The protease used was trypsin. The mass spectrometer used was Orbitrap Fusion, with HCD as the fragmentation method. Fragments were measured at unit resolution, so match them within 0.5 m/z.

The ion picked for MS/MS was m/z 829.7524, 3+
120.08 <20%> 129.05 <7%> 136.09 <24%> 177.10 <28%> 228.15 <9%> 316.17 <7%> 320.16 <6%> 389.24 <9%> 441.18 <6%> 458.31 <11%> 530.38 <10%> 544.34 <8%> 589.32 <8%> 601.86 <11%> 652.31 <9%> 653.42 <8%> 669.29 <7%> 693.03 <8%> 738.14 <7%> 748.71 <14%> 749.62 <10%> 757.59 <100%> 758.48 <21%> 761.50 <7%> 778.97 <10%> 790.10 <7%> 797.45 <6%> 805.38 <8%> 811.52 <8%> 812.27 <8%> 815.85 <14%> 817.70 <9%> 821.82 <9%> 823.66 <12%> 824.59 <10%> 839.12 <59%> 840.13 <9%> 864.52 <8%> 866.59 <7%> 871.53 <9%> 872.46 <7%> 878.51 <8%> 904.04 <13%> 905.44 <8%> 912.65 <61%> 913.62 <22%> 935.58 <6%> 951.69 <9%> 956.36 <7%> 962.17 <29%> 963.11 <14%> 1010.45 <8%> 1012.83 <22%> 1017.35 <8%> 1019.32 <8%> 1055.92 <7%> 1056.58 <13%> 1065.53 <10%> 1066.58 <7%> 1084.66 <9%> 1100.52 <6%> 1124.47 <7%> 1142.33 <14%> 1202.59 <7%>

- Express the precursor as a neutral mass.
  By the relation M = (m/z − 1.00728) × 3, M is 2486.235 Da.

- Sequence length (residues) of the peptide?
  Number of residues: 22.

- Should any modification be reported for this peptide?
  No modification to report.

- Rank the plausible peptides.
  GFDGSTVFYPLTHNLHQDGILR
Assignment confidence: 0.99

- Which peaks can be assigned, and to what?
  458.31 (y4) | 951.69 (y8) | 1065.53 (y9) | 1202.59 (y10) | 601.86 (y10^2) | 652.31 (y11^2) | 757.59 (y13^2) | 839.12 (y14^2) | 912.65 (y15^2) | 962.17 (y16^2) | 1012.83 (y17^2) | 1055.92 (y18^2) | 1084.66 (y19^2) | 1142.33 (y20^2) | 320.16 (b3) | 811.52 (b8) | 1100.52 (b20^2) | 441.18 (y4-17) | 956.36 (b9-18) | 177.10 (a2) | 120.08 (imm(F)) | 136.09 (imm(Y)) | 1066.58 (y9 M+1)

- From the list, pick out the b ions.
  b3, b8 and b20.

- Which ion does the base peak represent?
  The ion at m/z 757.59 is y13^2, corresponding to the last 13 residues (PLTHNLHQDGILR), charge 2+.

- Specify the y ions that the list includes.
  y4, y8, y9, y10, y11, y13, y14, y15, y16, y17, y18, y19 and y20.

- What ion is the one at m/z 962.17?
  m/z 962.17: y16^2, the last 16 residues (VFYPLTHNLHQDGILR), charge 2+.